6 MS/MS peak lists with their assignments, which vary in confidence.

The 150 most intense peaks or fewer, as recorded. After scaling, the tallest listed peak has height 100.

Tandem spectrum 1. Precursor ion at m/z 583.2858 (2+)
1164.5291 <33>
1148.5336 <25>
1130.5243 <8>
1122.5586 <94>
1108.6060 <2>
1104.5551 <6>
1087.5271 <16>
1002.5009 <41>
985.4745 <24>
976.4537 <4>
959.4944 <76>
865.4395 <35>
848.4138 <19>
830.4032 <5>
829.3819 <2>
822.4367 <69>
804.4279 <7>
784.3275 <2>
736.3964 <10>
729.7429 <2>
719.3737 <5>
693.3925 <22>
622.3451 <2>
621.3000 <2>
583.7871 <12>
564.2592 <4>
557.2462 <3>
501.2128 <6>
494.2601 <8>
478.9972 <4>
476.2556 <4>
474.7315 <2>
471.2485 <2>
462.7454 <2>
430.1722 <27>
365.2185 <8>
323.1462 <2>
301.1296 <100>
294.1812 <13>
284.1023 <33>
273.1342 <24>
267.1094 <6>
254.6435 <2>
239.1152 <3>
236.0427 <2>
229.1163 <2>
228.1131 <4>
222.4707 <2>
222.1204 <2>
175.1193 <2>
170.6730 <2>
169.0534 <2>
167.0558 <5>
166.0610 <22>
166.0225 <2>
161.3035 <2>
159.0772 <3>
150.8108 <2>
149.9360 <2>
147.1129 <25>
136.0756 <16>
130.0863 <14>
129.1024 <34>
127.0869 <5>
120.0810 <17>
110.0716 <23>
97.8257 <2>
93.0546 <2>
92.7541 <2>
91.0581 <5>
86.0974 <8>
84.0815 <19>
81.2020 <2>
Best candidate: YHEAK[Carbamyl]EAFK
Confidence: 90%
Next best: nothing close
Assignments:
* 84.0815 = immonium K-17
* 110.0716 = immonium H
* 120.0810 = immonium F
* 129.1024 = y1-18
* 130.0863 = y1-17
* 136.0756 = immonium Y
* 147.1129 = y1
* 239.1152 = int. HE-28
* 267.1094 = int. HE
* 273.1342 = a2
* 294.1812 = y2
* 301.1296 = b2
* 365.2185 = y3
* 430.1722 = b3
* 476.2556 = y4-18
* 494.2601 = y4
* 501.2128 = b4
* 719.3737 = y6-17
* 736.3964 = y6
* 784.3275 = b6-17
* 848.4138 = y7-17
* 865.4395 = y7
* 985.4745 = y8-17
* 1002.5009 = y8

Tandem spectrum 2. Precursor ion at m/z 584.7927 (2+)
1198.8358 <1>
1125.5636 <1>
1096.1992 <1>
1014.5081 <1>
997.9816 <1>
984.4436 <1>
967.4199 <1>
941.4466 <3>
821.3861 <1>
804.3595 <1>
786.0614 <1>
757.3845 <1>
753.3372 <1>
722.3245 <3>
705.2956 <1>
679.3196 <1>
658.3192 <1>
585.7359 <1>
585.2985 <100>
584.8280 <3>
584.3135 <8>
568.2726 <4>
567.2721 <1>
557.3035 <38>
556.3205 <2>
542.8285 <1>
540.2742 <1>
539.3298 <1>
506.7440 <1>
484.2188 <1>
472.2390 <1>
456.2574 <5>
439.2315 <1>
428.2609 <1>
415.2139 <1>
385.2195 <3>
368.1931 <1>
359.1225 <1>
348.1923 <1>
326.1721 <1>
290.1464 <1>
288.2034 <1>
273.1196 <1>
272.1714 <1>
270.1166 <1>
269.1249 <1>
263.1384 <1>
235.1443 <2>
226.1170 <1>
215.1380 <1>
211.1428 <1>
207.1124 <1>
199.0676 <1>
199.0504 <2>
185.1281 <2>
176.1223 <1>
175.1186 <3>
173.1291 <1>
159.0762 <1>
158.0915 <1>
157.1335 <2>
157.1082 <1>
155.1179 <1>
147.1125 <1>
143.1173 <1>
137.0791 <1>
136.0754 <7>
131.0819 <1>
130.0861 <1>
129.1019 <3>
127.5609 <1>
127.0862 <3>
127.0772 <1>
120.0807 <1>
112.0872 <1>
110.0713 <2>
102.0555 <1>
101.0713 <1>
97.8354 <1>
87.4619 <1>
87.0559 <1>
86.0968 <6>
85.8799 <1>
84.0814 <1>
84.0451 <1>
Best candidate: LAYVNK[Carbamyl]M[Oxidation]DR
Confidence: 85%
Next best: nothing close
Assignments:
* 86.0968 = immonium L/I
* 87.0559 = immonium N
* 112.0872 = immonium R-17
* 136.0754 = immonium Y
* 137.0791 = immonium Y isotope
* 157.1082 = y1-18
* 157.1335 = a2
* 158.0915 = y1-17
* 175.1186 = y1
* 176.1223 = y1 isotope
* 185.1281 = b2
* 273.1196 = y2-17
* 290.1464 = y2
* 348.1923 = b3
* 385.2195 = int. VNK[Carbamyl]
* 484.2188 = y7-17^2+
* 705.2956 = y5-17
* 722.3245 = y5
* 804.3595 = y6-17
* 821.3861 = y6
* 967.4199 = y7-17
* 984.4436 = y7

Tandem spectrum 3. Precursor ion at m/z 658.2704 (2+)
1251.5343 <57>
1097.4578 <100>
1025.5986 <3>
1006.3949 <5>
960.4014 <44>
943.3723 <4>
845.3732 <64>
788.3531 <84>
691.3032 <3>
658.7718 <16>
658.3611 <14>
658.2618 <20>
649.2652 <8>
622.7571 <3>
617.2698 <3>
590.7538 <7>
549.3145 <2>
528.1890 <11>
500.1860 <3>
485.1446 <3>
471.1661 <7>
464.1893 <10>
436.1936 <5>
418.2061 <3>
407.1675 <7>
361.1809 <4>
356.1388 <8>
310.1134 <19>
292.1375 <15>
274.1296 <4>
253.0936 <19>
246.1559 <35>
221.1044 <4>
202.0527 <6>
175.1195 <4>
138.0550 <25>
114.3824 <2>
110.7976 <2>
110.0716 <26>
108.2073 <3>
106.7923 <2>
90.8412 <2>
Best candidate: AM[Oxidation]HD[Carbamidomethyl]PSQDDAR
Confidence: 65%
Next best: nothing close
Assignments:
* 110.0716 = immonium H
* 175.1195 = y1
* 246.1559 = y2
* 310.1134 = int. HD[Carbamidomethyl]
* 356.1388 = b3
* 361.1809 = y3
* 407.1675 = int. HD[Carbamidomethyl]P
* 464.1893 = b4-64
* 528.1890 = b4
* 590.7538 = y10-64^2+
* 622.7571 = y10^2+
* 649.2652 = precursor-18^2+
* 691.3032 = y6
* 788.3531 = y7
* 943.3723 = y8-17
* 960.4014 = y8
* 1097.4578 = y9

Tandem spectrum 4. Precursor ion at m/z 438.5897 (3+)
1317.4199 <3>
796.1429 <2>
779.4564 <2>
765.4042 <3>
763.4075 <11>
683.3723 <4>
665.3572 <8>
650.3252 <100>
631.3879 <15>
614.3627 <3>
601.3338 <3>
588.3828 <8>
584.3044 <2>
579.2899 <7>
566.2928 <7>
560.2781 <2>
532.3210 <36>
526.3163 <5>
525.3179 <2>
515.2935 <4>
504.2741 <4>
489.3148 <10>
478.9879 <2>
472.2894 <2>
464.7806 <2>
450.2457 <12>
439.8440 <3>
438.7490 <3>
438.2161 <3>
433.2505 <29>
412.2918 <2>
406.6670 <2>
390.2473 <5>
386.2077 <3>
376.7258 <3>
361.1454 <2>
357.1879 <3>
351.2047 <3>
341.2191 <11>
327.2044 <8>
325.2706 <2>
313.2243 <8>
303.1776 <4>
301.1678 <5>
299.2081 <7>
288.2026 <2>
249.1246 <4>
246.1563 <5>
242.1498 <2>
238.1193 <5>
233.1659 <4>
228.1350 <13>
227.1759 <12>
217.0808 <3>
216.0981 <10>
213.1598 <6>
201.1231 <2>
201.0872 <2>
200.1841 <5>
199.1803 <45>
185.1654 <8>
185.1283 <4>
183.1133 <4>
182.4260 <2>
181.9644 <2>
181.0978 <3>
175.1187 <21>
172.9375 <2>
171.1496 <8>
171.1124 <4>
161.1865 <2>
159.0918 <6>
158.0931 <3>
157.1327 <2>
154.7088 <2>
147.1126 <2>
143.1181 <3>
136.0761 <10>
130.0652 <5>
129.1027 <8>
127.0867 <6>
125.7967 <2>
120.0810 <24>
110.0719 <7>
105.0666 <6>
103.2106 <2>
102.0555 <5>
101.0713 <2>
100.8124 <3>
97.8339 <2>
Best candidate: SQLGPTVVVSK[Carbamyl]R
Confidence: 90%
Next best: nothing close
Assignments:
* 101.0713 = immonium Q
* 158.0931 = y1-17
* 175.1187 = y1
* 216.0981 = b2
* 386.2077 = b4
* 433.2505 = y3
* 464.7806 = y8^2+
* 515.2935 = y4-17
* 532.3210 = y4
* 566.2928 = b6-18
* 584.3044 = b6
* 614.3627 = y5-17
* 631.3879 = y5
* 665.3572 = b7-18
* 683.3723 = b7

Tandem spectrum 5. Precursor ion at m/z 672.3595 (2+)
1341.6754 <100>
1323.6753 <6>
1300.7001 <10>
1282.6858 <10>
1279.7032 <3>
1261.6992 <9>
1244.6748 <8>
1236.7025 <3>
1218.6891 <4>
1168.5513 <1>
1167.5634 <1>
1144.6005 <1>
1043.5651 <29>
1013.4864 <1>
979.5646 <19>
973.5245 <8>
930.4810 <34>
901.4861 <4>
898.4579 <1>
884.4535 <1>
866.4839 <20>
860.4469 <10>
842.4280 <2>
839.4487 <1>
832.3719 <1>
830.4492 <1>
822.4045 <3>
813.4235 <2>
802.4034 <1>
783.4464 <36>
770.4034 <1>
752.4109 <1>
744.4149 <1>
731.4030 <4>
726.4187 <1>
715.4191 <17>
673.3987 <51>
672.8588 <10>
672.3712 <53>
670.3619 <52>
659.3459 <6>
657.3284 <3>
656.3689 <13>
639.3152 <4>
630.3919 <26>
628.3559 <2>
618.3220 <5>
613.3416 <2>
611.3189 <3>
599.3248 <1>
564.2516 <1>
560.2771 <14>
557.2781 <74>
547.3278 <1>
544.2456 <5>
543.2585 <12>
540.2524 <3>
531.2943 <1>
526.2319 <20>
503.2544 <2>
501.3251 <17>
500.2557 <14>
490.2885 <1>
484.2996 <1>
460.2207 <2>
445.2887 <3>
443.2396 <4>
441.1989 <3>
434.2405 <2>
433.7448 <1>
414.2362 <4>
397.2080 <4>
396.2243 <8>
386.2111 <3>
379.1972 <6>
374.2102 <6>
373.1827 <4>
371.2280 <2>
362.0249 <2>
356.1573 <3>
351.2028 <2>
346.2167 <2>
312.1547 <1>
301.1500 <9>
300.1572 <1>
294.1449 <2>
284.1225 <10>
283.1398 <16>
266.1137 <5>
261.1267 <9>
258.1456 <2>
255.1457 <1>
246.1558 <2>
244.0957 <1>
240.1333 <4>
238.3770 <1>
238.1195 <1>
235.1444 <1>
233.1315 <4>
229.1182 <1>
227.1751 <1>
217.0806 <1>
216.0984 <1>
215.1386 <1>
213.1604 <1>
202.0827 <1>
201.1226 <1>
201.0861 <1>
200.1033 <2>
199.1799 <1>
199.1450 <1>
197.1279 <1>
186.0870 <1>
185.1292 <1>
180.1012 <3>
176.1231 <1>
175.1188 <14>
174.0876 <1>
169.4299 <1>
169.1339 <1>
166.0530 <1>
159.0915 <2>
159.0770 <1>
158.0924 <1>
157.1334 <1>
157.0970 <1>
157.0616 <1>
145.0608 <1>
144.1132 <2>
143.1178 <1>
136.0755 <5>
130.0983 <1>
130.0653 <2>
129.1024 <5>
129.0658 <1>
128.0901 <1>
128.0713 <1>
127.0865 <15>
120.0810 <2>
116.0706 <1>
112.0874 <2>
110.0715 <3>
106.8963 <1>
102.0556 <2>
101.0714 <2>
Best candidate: EK[Carbamyl]IM[Oxidation]ILGGGPNR
Confidence: 85%
Next best: [Carbamyl]-EKIM[Oxidation]ILGGGPNR (confidence 5%)
Assignments under the best match:
* 102.0556 = a1
* 112.0874 = immonium R-17
* 158.0924 = y1-17
* 175.1188 = y1
* 176.1231 = y1 isotope
* 199.1799 = int. IL-28
* 227.1751 = int. IL
* 233.1315 = int. IM[Oxidation]-28
* 261.1267 = int. IM[Oxidation]
* 283.1398 = b2-18
* 284.1225 = b2-17
* 301.1500 = b2
* 374.2102 = int. IM[Oxidation]I
* 386.2111 = y3
* 396.2243 = b3-18
* 397.2080 = b3-17
* 414.2362 = b3
* 443.2396 = y4
* 500.2557 = y5
* 540.2524 = y6-17
* 543.2585 = b4-18
* 544.2456 = b4-17
* 557.2781 = y6
* 599.3248 = y11-17^2+
* 657.3284 = b5-17
* 670.3619 = y7
* 770.4034 = b6-17
* 783.4464 = y8
* 866.4839 = y9-64
* 884.4535 = b8-17
* 901.4861 = b8
* 930.4810 = y9
* 979.5646 = y10-64
* 1043.5651 = y10

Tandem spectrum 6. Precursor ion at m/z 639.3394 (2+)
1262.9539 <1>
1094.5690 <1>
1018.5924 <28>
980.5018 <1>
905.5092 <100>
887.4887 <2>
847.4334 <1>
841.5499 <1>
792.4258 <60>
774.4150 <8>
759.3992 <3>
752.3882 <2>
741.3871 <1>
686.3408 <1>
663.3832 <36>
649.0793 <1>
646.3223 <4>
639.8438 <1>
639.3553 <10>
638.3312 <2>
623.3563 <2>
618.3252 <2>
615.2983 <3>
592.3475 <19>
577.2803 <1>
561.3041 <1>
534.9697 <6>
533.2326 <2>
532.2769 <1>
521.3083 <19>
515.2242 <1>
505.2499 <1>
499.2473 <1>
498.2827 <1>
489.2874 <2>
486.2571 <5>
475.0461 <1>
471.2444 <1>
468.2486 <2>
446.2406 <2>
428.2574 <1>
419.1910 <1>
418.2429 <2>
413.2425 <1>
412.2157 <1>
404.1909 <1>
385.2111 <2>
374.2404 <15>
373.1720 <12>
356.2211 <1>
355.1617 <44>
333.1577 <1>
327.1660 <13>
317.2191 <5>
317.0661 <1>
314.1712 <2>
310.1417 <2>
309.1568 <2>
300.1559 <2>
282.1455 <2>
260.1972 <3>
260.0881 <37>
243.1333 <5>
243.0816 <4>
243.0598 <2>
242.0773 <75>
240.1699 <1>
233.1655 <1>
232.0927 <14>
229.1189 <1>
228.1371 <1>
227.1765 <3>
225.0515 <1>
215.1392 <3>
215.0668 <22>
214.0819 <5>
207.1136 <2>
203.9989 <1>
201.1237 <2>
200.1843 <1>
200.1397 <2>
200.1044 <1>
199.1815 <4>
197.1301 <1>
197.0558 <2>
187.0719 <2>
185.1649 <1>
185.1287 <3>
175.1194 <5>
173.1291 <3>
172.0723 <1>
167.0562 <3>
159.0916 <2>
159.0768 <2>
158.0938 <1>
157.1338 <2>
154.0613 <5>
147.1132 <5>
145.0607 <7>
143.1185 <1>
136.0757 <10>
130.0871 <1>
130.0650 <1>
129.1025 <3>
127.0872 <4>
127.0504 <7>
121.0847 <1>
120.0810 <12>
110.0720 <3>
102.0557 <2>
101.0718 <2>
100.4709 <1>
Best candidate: D[Carbamidomethyl]SILEAAFGGIK
Confidence: 50%
Next best: [Carbamidomethyl]-DSILEAAFGGIK (confidence 20%)
Assignments under the best match:
* 102.0557 = immonium E
* 120.0810 = immonium F
* 121.0847 = immonium F isotope
* 129.1025 = y1-18
* 130.0871 = y1-17
* 145.0607 = a1
* 147.1132 = y1
* 173.1291 = int. SI-28
* 199.1815 = int. IL-28
* 200.1843 = int. IL-28 isotope
* 201.1237 = int. SI
* 215.1392 = int. LE-28
* 227.1765 = int. IL
* 232.0927 = a2
* 242.0773 = b2-18
* 243.0816 = b2-18 isotope
* 243.1333 = int. LE
* 260.0881 = b2
* 260.1972 = y2
* 314.1712 = int. LEA
* 317.2191 = y3
* 333.1577 = int. AFGG
* 355.1617 = b3-18
* 356.2211 = int. ILE
* 373.1720 = b3
* 374.2404 = y4
* 385.2111 = int. LEAA
* 419.1910 = int. EAAF
* 468.2486 = b4-18
* 486.2571 = b4
* 521.3083 = y5
* 592.3475 = y6
* 615.2983 = b5
* 663.3832 = y7
* 686.3408 = b6
* 774.4150 = y8-18
* 792.4258 = y8
* 905.5092 = y9
* 1018.5924 = y10

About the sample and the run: The sample originates from Pseudomonas aeruginosa BWHPSA046. The protease used was trypsin. For these measurements the instrument was Q Exactive Plus. The software merged each recognised isotope cluster into one peak at charge 1.